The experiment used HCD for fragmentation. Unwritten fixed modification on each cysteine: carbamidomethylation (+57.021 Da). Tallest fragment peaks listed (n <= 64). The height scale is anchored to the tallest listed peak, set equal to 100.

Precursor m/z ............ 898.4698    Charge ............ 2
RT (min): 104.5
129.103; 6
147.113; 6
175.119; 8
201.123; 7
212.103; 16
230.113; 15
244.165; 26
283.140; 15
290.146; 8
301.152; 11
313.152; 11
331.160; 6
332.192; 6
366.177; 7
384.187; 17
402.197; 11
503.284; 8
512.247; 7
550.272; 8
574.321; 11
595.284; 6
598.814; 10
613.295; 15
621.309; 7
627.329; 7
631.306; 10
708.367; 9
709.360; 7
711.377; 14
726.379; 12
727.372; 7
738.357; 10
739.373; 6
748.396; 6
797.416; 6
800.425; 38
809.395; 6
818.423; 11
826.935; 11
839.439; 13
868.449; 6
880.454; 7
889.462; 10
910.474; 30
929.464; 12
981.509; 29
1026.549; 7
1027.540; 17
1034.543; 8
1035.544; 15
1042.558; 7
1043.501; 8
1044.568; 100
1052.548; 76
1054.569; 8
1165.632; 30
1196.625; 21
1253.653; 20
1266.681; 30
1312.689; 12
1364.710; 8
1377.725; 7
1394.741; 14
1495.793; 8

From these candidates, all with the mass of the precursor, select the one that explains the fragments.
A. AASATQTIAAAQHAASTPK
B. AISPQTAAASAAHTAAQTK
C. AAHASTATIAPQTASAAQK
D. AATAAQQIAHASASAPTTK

A fits best. Counting the matched b and y ions gives 18 for A, 1 for B, 1 for C and 2 for D.

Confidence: 0.99
Annotation: y1-H2O (129.103), y1 (147.113), b3-H2O (212.103), b3 (230.113), y2 (244.165), b4-H2O (283.140), b4 (301.152), internal TQT-H2O (313.152), internal TQT (331.160), b5-H2O (384.187), b5 (402.197), y5 (503.284), b6-H2O (512.247), y6 (574.321), b7-H2O (613.295), b7 (631.306), y7 (711.377), y15²⁺ (748.396), b9-H2O (797.416), y17-H2O²⁺ (818.423), y8 (839.439), b10-H2O (868.449), precursor-H2O²⁺ (889.462), y9 (910.474), y10 (981.509), y11-H2O (1034.543), y11 (1052.548), y12 (1165.632), y13 (1266.681), y14-NH3 (1377.725), y14 (1394.741), y15 (1495.793)